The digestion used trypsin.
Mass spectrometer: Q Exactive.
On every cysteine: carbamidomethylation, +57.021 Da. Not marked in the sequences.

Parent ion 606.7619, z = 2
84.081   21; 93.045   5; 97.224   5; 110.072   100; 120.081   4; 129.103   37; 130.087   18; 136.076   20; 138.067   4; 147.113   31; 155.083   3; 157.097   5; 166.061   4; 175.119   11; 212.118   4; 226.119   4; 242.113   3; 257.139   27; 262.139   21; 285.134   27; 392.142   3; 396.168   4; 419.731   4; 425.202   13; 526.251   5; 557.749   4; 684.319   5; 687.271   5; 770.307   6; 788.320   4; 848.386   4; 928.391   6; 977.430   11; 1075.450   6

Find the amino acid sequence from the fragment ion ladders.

Precursor at m/z 606.7619 and 2+, hence neutral mass 1211.509 Da.

y series from the C-terminal end, starting value H2O + H+ (19.018):
y1 147.113: +128.095 = K
y2 262.139: +115.026 = D
y3 425.202: +163.063 = Y
y4 526.251: +101.049 = T
y6 684.319: +158.068 = a gap, perhaps A + S, or G + T
y8 928.391: +244.072 = a gap, perhaps D + E, or M(+15.99) + P
y9 1075.450: +147.059 = F
Remaining mass between the last y ion and MH+: 137.07 = H

b series | from N-terminus | start H+ (1.007):
b2 285.134: +284.127 = a gap, perhaps F + H
b? 687.271: +402.137 = residues left unassigned
b? 788.320: +101.049 = T
Final b -> MH+ less water: 406.19 = residues left unassigned

Reading, N- to C-terminus: HF[244.072][158.068]TYDK (unresolved stretches are given as masses).

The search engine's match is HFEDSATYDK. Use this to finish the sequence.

The gap of 244.072 is ED, calculated 244.070.
The gap of 158.068 is SA, calculated 158.069.
Whole peptide: calculated 1211.509 Da, measured 1211.509.

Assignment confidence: almost certain, 99%
Peak identities: y1 (147.113); y2 (262.139); y3 (425.202); y4 (526.251); y6 (684.319); y8 (928.391); y9 (1075.450); b2 (285.134); b6 (687.271); b7 (788.320); y1-H2O (129.103); y1-NH3 (130.087); b3-H2O (396.168); b7-H2O (770.307); a2 (257.139); int. FED (392.142); immonium K-NH3 (84.081); immonium H (110.072); immonium F (120.081); immonium Y (136.076)